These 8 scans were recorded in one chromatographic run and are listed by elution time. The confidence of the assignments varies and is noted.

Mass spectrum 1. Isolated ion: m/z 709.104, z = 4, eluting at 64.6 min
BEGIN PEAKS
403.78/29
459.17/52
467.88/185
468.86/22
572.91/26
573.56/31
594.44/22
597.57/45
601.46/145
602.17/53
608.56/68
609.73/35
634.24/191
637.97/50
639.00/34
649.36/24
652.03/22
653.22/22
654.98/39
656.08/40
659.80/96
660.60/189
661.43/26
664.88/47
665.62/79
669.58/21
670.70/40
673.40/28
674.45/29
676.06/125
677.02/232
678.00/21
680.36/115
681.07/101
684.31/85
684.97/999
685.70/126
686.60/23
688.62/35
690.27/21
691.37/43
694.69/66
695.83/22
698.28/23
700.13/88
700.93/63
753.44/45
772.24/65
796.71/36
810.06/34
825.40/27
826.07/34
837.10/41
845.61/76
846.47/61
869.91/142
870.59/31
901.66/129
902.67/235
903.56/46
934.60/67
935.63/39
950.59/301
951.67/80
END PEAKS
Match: KVAAGHELQPLAIVDQRPSS(ph)RASS(ph)R
Reliability: 0.20
Competing matches: KVAAGHELQPLAIVDQRPSS(ph)RAS(ph)SR (confidence 0.15); KVAAGHELQPLAIVDQRPSSRAS(ph)S(ph)R (confidence 0.15); KVAAGHELQPLAIVDQRPS(ph)SRASS(ph)R (confidence 0.15); other (confidence 0.35)
Ion assignments (top candidate):
BEGIN PEAKS
403.78/29 <unknown>
459.17/52 <unknown>
467.88/185 <b9(2+)>
468.86/22 <unknown>
572.91/26 <unknown>
573.56/31 <unknown>
594.44/22 <unknown>
597.57/45 <unknown>
601.46/145 <unknown>
602.17/53 <unknown>
608.56/68 <unknown>
609.73/35 <unknown>
634.24/191 <y16(3+)>
637.97/50 <unknown>
639.00/34 <unknown>
649.36/24 <unknown>
652.03/22 <unknown>
653.22/22 <unknown>
654.98/39 <unknown>
656.08/40 <unknown>
659.80/96 <unknown>
660.60/189 <unknown>
661.43/26 <unknown>
664.88/47 <unknown>
665.62/79 <unknown>
669.58/21 <unknown>
670.70/40 <unknown>
673.40/28 <unknown>
674.45/29 <unknown>
676.06/125 <unknown>
677.02/232 <y17(3+)>
678.00/21 <unknown>
680.36/115 <unknown>
681.07/101 <unknown>
684.31/85 <unknown>
684.97/999 <parent-H3PO4(4+)>
685.70/126 <unknown>
686.60/23 <unknown>
688.62/35 <unknown>
690.27/21 <unknown>
691.37/43 <unknown>
694.69/66 <unknown>
695.83/22 <unknown>
698.28/23 <unknown>
700.13/88 <unknown>
700.93/63 <unknown>
753.44/45 <unknown>
772.24/65 <unknown>
796.71/36 <unknown>
810.06/34 <unknown>
825.40/27 <unknown>
826.07/34 <unknown>
837.10/41 <unknown>
845.61/76 <unknown>
846.47/61 <unknown>
869.91/142 <unknown>
870.59/31 <unknown>
901.66/129 <y16-H3PO4(2+) or y15(2+)>
902.67/235 <unknown>
903.56/46 <unknown>
934.60/67 <b9>
935.63/39 <b9+i>
950.59/301 <y16(2+)>
951.67/80 <unknown>
END PEAKS

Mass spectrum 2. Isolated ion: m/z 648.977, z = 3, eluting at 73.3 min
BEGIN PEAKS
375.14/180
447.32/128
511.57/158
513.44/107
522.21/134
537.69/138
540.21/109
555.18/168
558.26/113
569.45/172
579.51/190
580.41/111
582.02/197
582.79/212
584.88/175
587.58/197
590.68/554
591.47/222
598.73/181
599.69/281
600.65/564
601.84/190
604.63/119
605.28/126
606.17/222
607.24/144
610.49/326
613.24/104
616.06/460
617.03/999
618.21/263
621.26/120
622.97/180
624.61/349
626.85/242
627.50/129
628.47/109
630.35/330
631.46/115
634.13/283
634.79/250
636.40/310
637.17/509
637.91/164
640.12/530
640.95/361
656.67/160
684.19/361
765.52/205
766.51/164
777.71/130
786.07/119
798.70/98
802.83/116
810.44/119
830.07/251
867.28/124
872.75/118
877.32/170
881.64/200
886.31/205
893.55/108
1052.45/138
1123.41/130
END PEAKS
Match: RSS(ph)LIETGQGAEGGFSLR
Reliability: 0.45
Competing matches: RS(ph)SLIETGQGAEGGFSLR (confidence 0.40); RSSLIET(ph)GQGAEGGFSLR (confidence 0.10)
Ion assignments (top candidate):
BEGIN PEAKS
375.14/180 <y3>
447.32/128 <y9(2+)>
511.57/158 <y10(2+)>
513.44/107 <unknown>
522.21/134 <y4>
537.69/138 <unknown>
540.21/109 <unknown>
555.18/168 <unknown>
558.26/113 <unknown>
569.45/172 <unknown>
579.51/190 <y5>
580.41/111 <unknown>
582.02/197 <unknown>
582.79/212 <unknown>
584.88/175 <unknown>
587.58/197 <unknown>
590.68/554 <y12(2+) or b11(2+)>
591.47/222 <unknown>
598.73/181 <unknown>
599.69/281 <unknown>
600.65/564 <unknown>
601.84/190 <unknown>
604.63/119 <unknown>
605.28/126 <unknown>
606.17/222 <unknown>
607.24/144 <unknown>
610.49/326 <unknown>
613.24/104 <unknown>
616.06/460 <parent-H3PO4(3+)>
617.03/999 <unknown>
618.21/263 <unknown>
621.26/120 <unknown>
622.97/180 <unknown>
624.61/349 <unknown>
626.85/242 <unknown>
627.50/129 <unknown>
628.47/109 <unknown>
630.35/330 <unknown>
631.46/115 <unknown>
634.13/283 <unknown>
634.79/250 <unknown>
636.40/310 <y6>
637.17/509 <b5>
637.91/164 <unknown>
640.12/530 <unknown>
640.95/361 <unknown>
656.67/160 <unknown>
684.19/361 <b13(2+)>
765.52/205 <y7>
766.51/164 <unknown>
777.71/130 <unknown>
786.07/119 <b15(2+)>
798.70/98 <unknown>
802.83/116 <unknown>
810.44/119 <unknown>
830.07/251 <unknown>
867.28/124 <unknown>
872.75/118 <unknown>
877.32/170 <unknown>
881.64/200 <unknown>
886.31/205 <unknown>
893.55/108 <y9>
1052.45/138 <b9>
1123.41/130 <unknown>
END PEAKS

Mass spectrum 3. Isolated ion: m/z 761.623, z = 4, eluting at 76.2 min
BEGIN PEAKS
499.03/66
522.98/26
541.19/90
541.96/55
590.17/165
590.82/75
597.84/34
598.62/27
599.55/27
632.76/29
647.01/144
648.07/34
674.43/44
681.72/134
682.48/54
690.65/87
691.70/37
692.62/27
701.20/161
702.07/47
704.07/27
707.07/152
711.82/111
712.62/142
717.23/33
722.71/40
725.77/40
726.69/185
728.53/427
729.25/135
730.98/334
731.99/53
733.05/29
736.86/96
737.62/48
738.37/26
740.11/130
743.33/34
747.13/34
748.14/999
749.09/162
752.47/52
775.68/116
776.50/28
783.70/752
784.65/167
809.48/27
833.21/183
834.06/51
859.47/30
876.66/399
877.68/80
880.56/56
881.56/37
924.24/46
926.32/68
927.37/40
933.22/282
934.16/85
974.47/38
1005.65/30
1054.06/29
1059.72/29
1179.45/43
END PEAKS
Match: RLS(ph)EEAC(cam)PGVLSVAPTVTQPPGREEQR
Reliability: 0.90
Competing matches: -
Monoisotopic mass: 3042.4594 Da
Matched intensity: 58%
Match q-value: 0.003
Ion assignments:
BEGIN PEAKS
499.03/66 <unknown>
522.98/26 <unknown>
541.19/90 <b10-H3PO4(2+) or b9(2+)>
541.96/55 <unknown>
590.17/165 <b10(2+)>
590.82/75 <unknown>
597.84/34 <b11-H3PO4(2+)>
598.62/27 <unknown>
599.55/27 <unknown>
632.76/29 <unknown>
647.01/144 <b11(2+)>
648.07/34 <unknown>
674.43/44 <unknown>
681.72/134 <unknown>
682.48/54 <unknown>
690.65/87 <unknown>
691.70/37 <unknown>
692.62/27 <unknown>
701.20/161 <unknown>
702.07/47 <unknown>
704.07/27 <unknown>
707.07/152 <y20(3+)>
711.82/111 <unknown>
712.62/142 <unknown>
717.23/33 <y5>
722.71/40 <unknown>
725.77/40 <unknown>
726.69/185 <b14-H3PO4(2+)>
728.53/427 <unknown>
729.25/135 <unknown>
730.98/334 <b13-H2O(2+)>
731.99/53 <unknown>
733.05/29 <unknown>
736.86/96 <unknown>
737.62/48 <unknown>
738.37/26 <unknown>
740.11/130 <b13(2+)>
743.33/34 <unknown>
747.13/34 <unknown>
748.14/999 <y13(2+)>
749.09/162 <unknown>
752.47/52 <unknown>
775.68/116 <b14(2+)>
776.50/28 <unknown>
783.70/752 <y14(2+)>
784.65/167 <unknown>
809.48/27 <unknown>
833.21/183 <y15(2+)>
834.06/51 <unknown>
859.47/30 <unknown>
876.66/399 <y16(2+)>
877.68/80 <unknown>
880.56/56 <unknown>
881.56/37 <unknown>
924.24/46 <unknown>
926.32/68 <b7>
927.37/40 <b7+i>
933.22/282 <y17(2+)>
934.16/85 <unknown>
974.47/38 <unknown>
1005.65/30 <unknown>
1054.06/29 <unknown>
1059.72/29 <y20(2+)>
1179.45/43 <b10>
END PEAKS

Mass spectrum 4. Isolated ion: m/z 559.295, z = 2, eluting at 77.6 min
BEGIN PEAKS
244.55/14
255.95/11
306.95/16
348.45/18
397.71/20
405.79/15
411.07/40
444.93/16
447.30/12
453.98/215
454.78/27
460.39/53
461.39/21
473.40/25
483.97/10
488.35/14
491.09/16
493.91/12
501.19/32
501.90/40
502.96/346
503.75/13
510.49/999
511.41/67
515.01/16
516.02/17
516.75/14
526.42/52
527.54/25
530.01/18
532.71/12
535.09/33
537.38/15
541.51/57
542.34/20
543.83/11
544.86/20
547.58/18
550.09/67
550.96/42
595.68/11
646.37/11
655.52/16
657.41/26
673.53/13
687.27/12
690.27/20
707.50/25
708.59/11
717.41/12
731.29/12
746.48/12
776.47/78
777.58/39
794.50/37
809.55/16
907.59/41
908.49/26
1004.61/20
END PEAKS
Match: IPLHVFS(ph)PK
Reliability: 0.99
Competing matches: -
Monoisotopic mass: 1116.5733 Da
Matched intensity: 62%
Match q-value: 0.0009
Ion assignments:
BEGIN PEAKS
244.55/14 <unknown>
255.95/11 <unknown>
306.95/16 <unknown>
348.45/18 <unknown>
397.71/20 <unknown>
405.79/15 <unknown>
411.07/40 <unknown>
444.93/16 <unknown>
447.30/12 <unknown>
453.98/215 <y8-H3PO4(2+)>
454.78/27 <unknown>
460.39/53 <y4-H3PO4>
461.39/21 <b4>
473.40/25 <unknown>
483.97/10 <unknown>
488.35/14 <unknown>
491.09/16 <unknown>
493.91/12 <unknown>
501.19/32 <unknown>
501.90/40 <unknown>
502.96/346 <y8(2+)>
503.75/13 <unknown>
510.49/999 <parent-H3PO4(2+)>
511.41/67 <unknown>
515.01/16 <unknown>
516.02/17 <unknown>
516.75/14 <unknown>
526.42/52 <unknown>
527.54/25 <unknown>
530.01/18 <unknown>
532.71/12 <unknown>
535.09/33 <unknown>
537.38/15 <unknown>
541.51/57 <unknown>
542.34/20 <unknown>
543.83/11 <unknown>
544.86/20 <unknown>
547.58/18 <unknown>
550.09/67 <unknown>
550.96/42 <unknown>
595.68/11 <unknown>
646.37/11 <unknown>
655.52/16 <unknown>
657.41/26 <y5>
673.53/13 <unknown>
687.27/12 <unknown>
690.27/20 <unknown>
707.50/25 <b6>
708.59/11 <b6+i>
717.41/12 <unknown>
731.29/12 <unknown>
746.48/12 <unknown>
776.47/78 <unknown>
777.58/39 <unknown>
794.50/37 <y6>
809.55/16 <y7-H3PO4>
907.59/41 <y7>
908.49/26 <y7+i>
1004.61/20 <unknown>
END PEAKS

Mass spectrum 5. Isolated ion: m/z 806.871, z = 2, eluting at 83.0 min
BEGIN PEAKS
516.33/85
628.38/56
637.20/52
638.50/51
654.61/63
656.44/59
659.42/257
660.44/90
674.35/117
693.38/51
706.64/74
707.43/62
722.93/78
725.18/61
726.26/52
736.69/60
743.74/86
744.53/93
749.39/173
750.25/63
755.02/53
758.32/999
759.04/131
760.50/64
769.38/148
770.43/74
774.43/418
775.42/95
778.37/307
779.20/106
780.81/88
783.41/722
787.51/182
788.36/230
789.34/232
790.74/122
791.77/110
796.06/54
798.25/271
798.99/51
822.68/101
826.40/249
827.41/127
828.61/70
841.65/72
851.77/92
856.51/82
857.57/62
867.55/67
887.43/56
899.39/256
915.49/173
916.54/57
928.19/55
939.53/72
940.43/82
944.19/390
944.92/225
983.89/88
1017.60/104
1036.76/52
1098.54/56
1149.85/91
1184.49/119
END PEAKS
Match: LDSLSSAIS(ph)PSWNR
Reliability: 0.90
Competing matches: -
Monoisotopic mass: 1611.7294 Da
Matched intensity: 30%
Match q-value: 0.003
Ion assignments:
BEGIN PEAKS
516.33/85 <b5>
628.38/56 <unknown>
637.20/52 <unknown>
638.50/51 <unknown>
654.61/63 <unknown>
656.44/59 <b7-H2O>
659.42/257 <y5>
660.44/90 <y5+i>
674.35/117 <b7>
693.38/51 <unknown>
706.64/74 <unknown>
707.43/62 <unknown>
722.93/78 <unknown>
725.18/61 <unknown>
726.26/52 <unknown>
736.69/60 <unknown>
743.74/86 <unknown>
744.53/93 <unknown>
749.39/173 <unknown>
750.25/63 <unknown>
755.02/53 <unknown>
758.32/999 <parent-H3PO4(2+)>
759.04/131 <unknown>
760.50/64 <unknown>
769.38/148 <b8-H2O>
770.43/74 <b8-H2O+i>
774.43/418 <unknown>
775.42/95 <unknown>
778.37/307 <unknown>
779.20/106 <unknown>
780.81/88 <unknown>
783.41/722 <unknown>
787.51/182 <b8>
788.36/230 <unknown>
789.34/232 <unknown>
790.74/122 <unknown>
791.77/110 <unknown>
796.06/54 <unknown>
798.25/271 <unknown>
798.99/51 <unknown>
822.68/101 <unknown>
826.40/249 <y6>
827.41/127 <y6+i>
828.61/70 <unknown>
841.65/72 <unknown>
851.77/92 <unknown>
856.51/82 <b9-H3PO4>
857.57/62 <unknown>
867.55/67 <unknown>
887.43/56 <unknown>
899.39/256 <unknown>
915.49/173 <unknown>
916.54/57 <unknown>
928.19/55 <unknown>
939.53/72 <y7>
940.43/82 <unknown>
944.19/390 <unknown>
944.92/225 <unknown>
983.89/88 <unknown>
1017.60/104 <unknown>
1036.76/52 <unknown>
1098.54/56 <unknown>
1149.85/91 <unknown>
1184.49/119 <y10>
END PEAKS

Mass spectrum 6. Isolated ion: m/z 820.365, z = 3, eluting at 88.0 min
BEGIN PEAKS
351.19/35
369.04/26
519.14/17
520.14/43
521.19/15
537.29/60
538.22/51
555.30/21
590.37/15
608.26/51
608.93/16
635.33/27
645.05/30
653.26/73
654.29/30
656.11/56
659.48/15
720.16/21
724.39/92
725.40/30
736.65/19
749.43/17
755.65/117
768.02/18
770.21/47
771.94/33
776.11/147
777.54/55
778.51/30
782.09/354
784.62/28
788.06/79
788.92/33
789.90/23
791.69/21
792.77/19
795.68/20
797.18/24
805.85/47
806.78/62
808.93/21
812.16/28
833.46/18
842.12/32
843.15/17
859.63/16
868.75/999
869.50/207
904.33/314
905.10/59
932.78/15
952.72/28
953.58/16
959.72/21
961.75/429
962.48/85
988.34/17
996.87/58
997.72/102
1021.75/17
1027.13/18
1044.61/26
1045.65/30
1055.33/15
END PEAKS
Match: (pyro)-QS(ph)STADAPEAQHEPGITITEWK
Reliability: 0.50
Competing matches: (pyro)-QSS(ph)TADAPEAQHEPGITITEWK (confidence 0.45)
Ion assignments (top candidate):
BEGIN PEAKS
351.19/35 <unknown>
369.04/26 <unknown>
519.14/17 <unknown>
520.14/43 <unknown>
521.19/15 <unknown>
537.29/60 <unknown>
538.22/51 <unknown>
555.30/21 <b6-H3PO4>
590.37/15 <unknown>
608.26/51 <unknown>
608.93/16 <unknown>
635.33/27 <unknown>
645.05/30 <unknown>
653.26/73 <b6>
654.29/30 <b6+i>
656.11/56 <y11(2+)>
659.48/15 <unknown>
720.16/21 <y12(2+)>
724.39/92 <b7>
725.40/30 <b7+i>
736.65/19 <unknown>
749.43/17 <unknown>
755.65/117 <y13(2+)>
768.02/18 <unknown>
770.21/47 <unknown>
771.94/33 <unknown>
776.11/147 <unknown>
777.54/55 <y6>
778.51/30 <y6+i>
782.09/354 <unknown>
784.62/28 <unknown>
788.06/79 <unknown>
788.92/33 <unknown>
789.90/23 <unknown>
791.69/21 <unknown>
792.77/19 <unknown>
795.68/20 <unknown>
797.18/24 <unknown>
805.85/47 <unknown>
806.78/62 <unknown>
808.93/21 <unknown>
812.16/28 <unknown>
833.46/18 <unknown>
842.12/32 <b16(2+)>
843.15/17 <unknown>
859.63/16 <unknown>
868.75/999 <y15(2+)>
869.50/207 <unknown>
904.33/314 <y16(2+)>
905.10/59 <unknown>
932.78/15 <unknown>
952.72/28 <unknown>
953.58/16 <unknown>
959.72/21 <unknown>
961.75/429 <y17(2+)>
962.48/85 <unknown>
988.34/17 <unknown>
996.87/58 <unknown>
997.72/102 <unknown>
1021.75/17 <unknown>
1027.13/18 <unknown>
1044.61/26 <y9>
1045.65/30 <unknown>
1055.33/15 <unknown>
END PEAKS

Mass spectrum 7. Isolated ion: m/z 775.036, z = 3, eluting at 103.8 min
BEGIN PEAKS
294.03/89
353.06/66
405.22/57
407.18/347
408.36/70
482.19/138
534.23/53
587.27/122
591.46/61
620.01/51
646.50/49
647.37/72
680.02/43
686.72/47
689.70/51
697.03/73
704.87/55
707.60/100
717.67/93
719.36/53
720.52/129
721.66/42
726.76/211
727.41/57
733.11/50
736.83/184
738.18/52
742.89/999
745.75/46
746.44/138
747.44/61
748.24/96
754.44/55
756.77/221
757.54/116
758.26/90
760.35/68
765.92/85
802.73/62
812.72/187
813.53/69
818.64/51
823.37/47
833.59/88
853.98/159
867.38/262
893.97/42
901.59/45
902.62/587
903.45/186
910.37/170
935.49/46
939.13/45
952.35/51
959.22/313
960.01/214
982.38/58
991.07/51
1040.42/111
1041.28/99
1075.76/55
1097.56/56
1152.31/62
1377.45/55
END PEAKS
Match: SPWEQAIGS(ph)DPELLEALYPK
Reliability: 0.50
Competing matches: S(ph)PWEQAIGSDPELLEALYPK (confidence 0.40)
Ion assignments (top candidate):
BEGIN PEAKS
294.03/89 <unknown>
353.06/66 <unknown>
405.22/57 <unknown>
407.18/347 <y3>
408.36/70 <y3+i>
482.19/138 <b4-H2O>
534.23/53 <unknown>
587.27/122 <y10(2+)>
591.46/61 <y5>
620.01/51 <unknown>
646.50/49 <unknown>
647.37/72 <unknown>
680.02/43 <unknown>
686.72/47 <unknown>
689.70/51 <unknown>
697.03/73 <b13-H3PO4(2+)>
704.87/55 <unknown>
707.60/100 <y13-H3PO4(2+)>
717.67/93 <unknown>
719.36/53 <unknown>
720.52/129 <y6>
721.66/42 <y6+i>
726.76/211 <unknown>
727.41/57 <unknown>
733.11/50 <unknown>
736.83/184 <b13-H2O(2+)>
738.18/52 <unknown>
742.89/999 <unknown>
745.75/46 <unknown>
746.44/138 <unknown>
747.44/61 <unknown>
748.24/96 <unknown>
754.44/55 <unknown>
756.77/221 <y13(2+)>
757.54/116 <unknown>
758.26/90 <unknown>
760.35/68 <unknown>
765.92/85 <unknown>
802.73/62 <b14(2+)>
812.72/187 <b7 or y14(2+)>
813.53/69 <unknown>
818.64/51 <unknown>
823.37/47 <unknown>
833.59/88 <y7>
853.98/159 <unknown>
867.38/262 <b15(2+)>
893.97/42 <unknown>
901.59/45 <unknown>
902.62/587 <b16(2+)>
903.45/186 <unknown>
910.37/170 <b17-H3PO4(2+)>
935.49/46 <unknown>
939.13/45 <unknown>
952.35/51 <unknown>
959.22/313 <b17(2+)>
960.01/214 <unknown>
982.38/58 <unknown>
991.07/51 <unknown>
1040.42/111 <b19-H3PO4(2+) or b18(2+)>
1041.28/99 <unknown>
1075.76/55 <y9>
1097.56/56 <unknown>
1152.31/62 <unknown>
1377.45/55 <b12>
END PEAKS

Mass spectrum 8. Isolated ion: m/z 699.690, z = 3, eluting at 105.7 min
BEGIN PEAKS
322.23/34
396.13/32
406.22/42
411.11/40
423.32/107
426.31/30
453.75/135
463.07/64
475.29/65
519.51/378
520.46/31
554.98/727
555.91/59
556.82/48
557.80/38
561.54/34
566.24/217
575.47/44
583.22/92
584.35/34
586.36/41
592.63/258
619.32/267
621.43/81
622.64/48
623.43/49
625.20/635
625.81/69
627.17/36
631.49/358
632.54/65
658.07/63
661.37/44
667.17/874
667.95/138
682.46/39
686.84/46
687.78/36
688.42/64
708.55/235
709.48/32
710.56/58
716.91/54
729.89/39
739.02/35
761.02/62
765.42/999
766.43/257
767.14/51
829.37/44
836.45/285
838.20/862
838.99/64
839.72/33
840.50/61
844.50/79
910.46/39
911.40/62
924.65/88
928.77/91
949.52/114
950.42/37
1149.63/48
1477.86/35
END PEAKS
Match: (pyro)-QIPTPEDAVTILAGSPLS(ph)PK
Reliability: 0.90
Competing matches: (pyro)-QIPTPEDAVTILAGS(ph)PLSPK (confidence 0.05)
Monoisotopic mass: 2096.0443 Da
Matched intensity: 44%
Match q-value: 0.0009
Ion assignments (top candidate):
BEGIN PEAKS
322.23/34 <b3>
396.13/32 <unknown>
406.22/42 <b4-NH3>
411.11/40 <y3>
423.32/107 <b4>
426.31/30 <unknown>
453.75/135 <unknown>
463.07/64 <unknown>
475.29/65 <y9(2+)>
519.51/378 <unknown>
520.46/31 <unknown>
554.98/727 <unknown>
555.91/59 <unknown>
556.82/48 <unknown>
557.80/38 <unknown>
561.54/34 <unknown>
566.24/217 <b11-H2O(2+) or b11-NH3(2+)>
575.47/44 <unknown>
583.22/92 <y12-H3PO4(2+)>
584.35/34 <unknown>
586.36/41 <unknown>
592.63/258 <unknown>
619.32/267 <unknown>
621.43/81 <y5 or a6>
622.64/48 <unknown>
623.43/49 <unknown>
625.20/635 <unknown>
625.81/69 <unknown>
627.17/36 <unknown>
631.49/358 <b12(2+)>
632.54/65 <unknown>
658.07/63 <unknown>
661.37/44 <unknown>
667.17/874 <unknown>
667.95/138 <unknown>
682.46/39 <unknown>
686.84/46 <unknown>
687.78/36 <unknown>
688.42/64 <unknown>
708.55/235 <y6>
709.48/32 <y6+i>
710.56/58 <unknown>
716.91/54 <unknown>
729.89/39 <unknown>
739.02/35 <b15(2+)>
761.02/62 <unknown>
765.42/999 <y7>
766.43/257 <y7+i>
767.14/51 <unknown>
829.37/44 <unknown>
836.45/285 <y8>
838.20/862 <y16(2+)>
838.99/64 <unknown>
839.72/33 <y17-H3PO4(2+)>
840.50/61 <unknown>
844.50/79 <unknown>
910.46/39 <unknown>
911.40/62 <unknown>
924.65/88 <unknown>
928.77/91 <y18-NH3(2+)>
949.52/114 <y9>
950.42/37 <y9+i>
1149.63/48 <unknown>
1477.86/35 <unknown>
END PEAKS

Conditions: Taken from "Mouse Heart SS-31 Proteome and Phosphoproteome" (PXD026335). The biological material was derived from Mus musculus. Sample details: material: heart; extract: phosphopeptide enrichment (Fe-IMAC); method: LTQ Orbitrap Velos, CID ion trap MS/MS. Digest: trypsin. The technique used to fragment the peptides was CID. The fragment scans are low resolution (about ±0.5 m/z).